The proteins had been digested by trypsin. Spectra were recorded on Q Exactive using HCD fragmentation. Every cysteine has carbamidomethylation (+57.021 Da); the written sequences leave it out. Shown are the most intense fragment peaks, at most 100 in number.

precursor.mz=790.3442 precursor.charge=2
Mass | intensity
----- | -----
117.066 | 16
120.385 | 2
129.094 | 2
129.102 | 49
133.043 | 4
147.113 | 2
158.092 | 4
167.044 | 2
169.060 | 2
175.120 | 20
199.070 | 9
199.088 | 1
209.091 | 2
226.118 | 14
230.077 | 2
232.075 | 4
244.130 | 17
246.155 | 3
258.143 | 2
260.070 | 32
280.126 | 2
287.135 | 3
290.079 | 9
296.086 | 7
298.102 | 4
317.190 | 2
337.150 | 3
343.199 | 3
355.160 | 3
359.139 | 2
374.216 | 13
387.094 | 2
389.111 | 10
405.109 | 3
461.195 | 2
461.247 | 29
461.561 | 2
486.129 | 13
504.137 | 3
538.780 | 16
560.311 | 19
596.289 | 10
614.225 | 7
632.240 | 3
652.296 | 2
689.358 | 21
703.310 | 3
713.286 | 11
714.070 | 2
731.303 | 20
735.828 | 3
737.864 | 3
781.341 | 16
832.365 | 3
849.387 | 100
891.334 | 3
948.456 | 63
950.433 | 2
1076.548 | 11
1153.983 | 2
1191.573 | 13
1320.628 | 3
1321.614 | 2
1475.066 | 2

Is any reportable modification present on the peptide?
Yes, list formylation on the N-terminus.

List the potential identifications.
[+27.9949]-ACEDKVCEVSGAAR
ID confidence: fairly high

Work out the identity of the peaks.
* 849.387 = y8
* 948.456 = y9
* 260.070 = b2
* 461.247 = y5
* 689.358 = y7
* 175.120 = y1
* 731.303 = b6
* 560.311 = y6
* 244.130 = internal-DK
* 781.341 = precursor-H2O 2+
* 538.780 = y10 2+
* 1191.573 = y11
* 374.216 = y4
* 486.129 = b4-H2O
* 713.286 = b6-H2O
* 1076.548 = y10
* 596.289 = y11 2+
* 389.111 = b3
* 290.079 = internal-CE
* 614.225 = b5-H2O
* 158.092 = y1-NH3
* 133.043 = immonium C(cam)
* 232.075 = a2
* 632.240 = b5
* 891.334 = b7
* 832.365 = y8-NH3
* 504.137 = b4
* 246.155 = y2
* 1320.628 = y12
* 703.310 = a6
* 343.199 = internal-DKV
* 405.109 = internal-CED
* 287.135 = internal-SGAA
* 317.190 = y3
* 387.094 = internal-CED-H2O
* 652.296 = y12-NH3 2+